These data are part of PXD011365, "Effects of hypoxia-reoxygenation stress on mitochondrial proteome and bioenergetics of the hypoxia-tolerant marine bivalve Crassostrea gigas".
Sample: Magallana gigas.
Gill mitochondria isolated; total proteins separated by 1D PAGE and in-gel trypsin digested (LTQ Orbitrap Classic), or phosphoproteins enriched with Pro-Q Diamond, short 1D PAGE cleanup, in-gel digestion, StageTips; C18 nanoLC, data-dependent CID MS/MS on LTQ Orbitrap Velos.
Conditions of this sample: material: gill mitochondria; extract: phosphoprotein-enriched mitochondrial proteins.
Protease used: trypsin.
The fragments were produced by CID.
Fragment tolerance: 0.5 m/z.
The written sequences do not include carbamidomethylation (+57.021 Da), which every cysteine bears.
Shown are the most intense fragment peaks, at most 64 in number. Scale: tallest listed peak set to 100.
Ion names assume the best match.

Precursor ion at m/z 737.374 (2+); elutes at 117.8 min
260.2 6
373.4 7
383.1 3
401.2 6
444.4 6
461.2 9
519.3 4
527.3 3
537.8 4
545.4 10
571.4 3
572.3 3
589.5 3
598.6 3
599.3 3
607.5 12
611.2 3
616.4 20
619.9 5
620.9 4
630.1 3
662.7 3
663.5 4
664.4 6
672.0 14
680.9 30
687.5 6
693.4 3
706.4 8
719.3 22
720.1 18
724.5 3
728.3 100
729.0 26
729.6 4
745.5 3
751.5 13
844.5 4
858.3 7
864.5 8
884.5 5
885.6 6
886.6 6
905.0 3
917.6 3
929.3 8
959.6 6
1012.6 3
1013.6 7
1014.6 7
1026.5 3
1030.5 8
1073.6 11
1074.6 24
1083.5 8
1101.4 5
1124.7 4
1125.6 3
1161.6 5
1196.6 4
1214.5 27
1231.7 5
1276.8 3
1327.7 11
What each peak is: y2 +LK at 260.2, y3 +I at 373.4, y4 +A at 444.4, y5 +T at 545.4, y6 +A at 616.4, y8 +DL at 844.5, y9 +D at 959.6, y10 +N at 1073.6, y12 +GT at 1231.7, y13^2 +E at 680.9, b4 at 401.2, b8 at 858.3, b9 +A at 929.3, b10 +T at 1030.5, b11 +A at 1101.4, b12 +I at 1214.5, b13 +L at 1327.7, y5-H2O at 527.3, y6-NH3 at 599.3, y12-H2O^2 at 607.5, y13-H2O^2 at 672.0, b4-H2O at 383.1, b11-H2O at 1083.5, b12-H2O at 1196.6, prec-H2O^2 at 728.3
Top hit: (+42.01)-AEGTNDDLATAILK
Estimated probability: 0.99
Other candidates: nothing close
PTMs: acetylation on the N-terminus; Cleavages seen: 11 of 13; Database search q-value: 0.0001; Observed mass: 1472.733 Da; Order taken from the database: G3-T4, D7-L8